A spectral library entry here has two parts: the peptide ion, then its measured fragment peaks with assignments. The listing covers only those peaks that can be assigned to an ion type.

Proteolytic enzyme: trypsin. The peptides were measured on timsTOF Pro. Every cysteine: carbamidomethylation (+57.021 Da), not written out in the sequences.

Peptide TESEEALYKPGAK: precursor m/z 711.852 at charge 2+
    372.2164=87 y4
    447.1669=29 b4
    500.3122=26 y5
    544.2850=16 y10-H2O 2+
    553.2946=13 y10 2+
    558.2020=15 b5-H2O
    629.2386=18 b6-H2O
    647.2384=45 b6
    661.3286=36 y12 2+
    663.3774=41 y6
    703.3432=20 precursor-NH3 2+
    760.3224=24 b7
    776.4558=61 y7
    847.4960=100 y8
    976.5321=21 y9
    1192.6134=56 y11
Match confidence: 0.99